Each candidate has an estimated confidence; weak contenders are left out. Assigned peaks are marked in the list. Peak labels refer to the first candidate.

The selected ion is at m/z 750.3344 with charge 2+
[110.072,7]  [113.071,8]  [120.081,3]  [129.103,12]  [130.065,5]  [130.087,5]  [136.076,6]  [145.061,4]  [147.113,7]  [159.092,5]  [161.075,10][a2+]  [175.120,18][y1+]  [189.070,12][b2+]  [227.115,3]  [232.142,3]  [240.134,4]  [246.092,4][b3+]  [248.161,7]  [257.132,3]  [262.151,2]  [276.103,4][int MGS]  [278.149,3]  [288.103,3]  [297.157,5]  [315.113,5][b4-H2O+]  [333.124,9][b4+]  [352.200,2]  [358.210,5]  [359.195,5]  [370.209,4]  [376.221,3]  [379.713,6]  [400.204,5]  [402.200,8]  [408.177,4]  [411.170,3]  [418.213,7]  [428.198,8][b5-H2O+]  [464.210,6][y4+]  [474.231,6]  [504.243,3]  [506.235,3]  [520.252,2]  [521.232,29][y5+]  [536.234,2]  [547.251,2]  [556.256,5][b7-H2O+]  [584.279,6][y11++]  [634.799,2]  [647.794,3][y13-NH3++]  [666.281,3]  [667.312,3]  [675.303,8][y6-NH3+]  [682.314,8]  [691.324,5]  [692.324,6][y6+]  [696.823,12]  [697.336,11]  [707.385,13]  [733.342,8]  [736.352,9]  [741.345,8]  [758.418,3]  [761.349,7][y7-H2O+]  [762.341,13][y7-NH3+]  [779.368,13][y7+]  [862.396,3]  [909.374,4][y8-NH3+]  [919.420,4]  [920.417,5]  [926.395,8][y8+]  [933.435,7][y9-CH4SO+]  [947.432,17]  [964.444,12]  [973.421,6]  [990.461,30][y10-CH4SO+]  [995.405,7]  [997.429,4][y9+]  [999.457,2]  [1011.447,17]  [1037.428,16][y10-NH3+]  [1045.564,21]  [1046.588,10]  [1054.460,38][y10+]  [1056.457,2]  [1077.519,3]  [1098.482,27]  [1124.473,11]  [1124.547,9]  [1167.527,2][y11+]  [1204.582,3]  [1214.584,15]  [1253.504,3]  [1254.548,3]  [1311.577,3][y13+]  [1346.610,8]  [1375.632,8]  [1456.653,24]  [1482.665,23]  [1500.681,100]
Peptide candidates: {"GMGSLGAM(ox)SK(carb)GSSDR": "90%"}
Elemental formula: C56H98N20O24S2
Monoisotopic mass: 1498.6504 Da
Precursor error: +2.5 ppm
Cleavages seen: 11 of 14
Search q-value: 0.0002
Taxon: Enterobacter cloacae
Observed mass: 1498.654 Da
Order not fixed by the main ion series: G1-M2, S12-D14

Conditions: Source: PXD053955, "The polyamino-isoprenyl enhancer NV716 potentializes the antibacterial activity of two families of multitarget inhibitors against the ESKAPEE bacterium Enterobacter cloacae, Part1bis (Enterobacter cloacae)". Source organism: Enterobacter cloacae. Sample conditions: strain: ATCC 23355; material: cell lysate; extract: streptavidin enrichment of click-labelled proteins. Cleaved with trypsin. The data come from Q Exactive Plus. Charge deconvolution was applied to those fragments whose charge was readable.